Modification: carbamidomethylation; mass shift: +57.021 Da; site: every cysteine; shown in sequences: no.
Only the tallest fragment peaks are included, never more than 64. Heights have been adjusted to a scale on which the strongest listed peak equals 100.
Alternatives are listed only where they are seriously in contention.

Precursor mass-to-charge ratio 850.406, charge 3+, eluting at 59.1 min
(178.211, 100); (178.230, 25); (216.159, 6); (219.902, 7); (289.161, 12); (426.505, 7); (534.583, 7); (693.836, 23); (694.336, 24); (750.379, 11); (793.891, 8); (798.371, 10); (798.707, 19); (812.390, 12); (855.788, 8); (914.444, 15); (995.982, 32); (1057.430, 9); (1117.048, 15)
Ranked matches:
  VGCK[GG]YQAEIPDRLVEGESDNR	fairly confident, 90%
Elemental formula: C105H169N33O39S
Intensity explained: 38%
Backbone bonds with an ion: 6 of 20
Source protein: Metastasis-associated protein MTA2 (MTA2, O94776)
Residues: 149-169
Taxon: Homo sapiens
Observed mass: 2548.196 Da
Order not fixed by the main ion series: V1-C3, Q6-E8, P10-D19, N20-R21
Peak labels: 289.161 (y2), 693.836 (y12^2+), 694.336 (y12^2+ isotope), 750.379 (y13^2+), 914.444 (y16^2+), 995.982 (y17^2+), 1117.048 (y18^2+)

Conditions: Taxon: Homo sapiens. The sample: strain: HEK293T; material: cells; genotype: mysterin RZ finger mutant (H4509A) overexpression; extract: K-ε-GG ubiquitin remnant peptide enrichment. Digested with trypsin. Acquisition details: instrument Orbitrap Fusion Lumos, fragmentation HCD.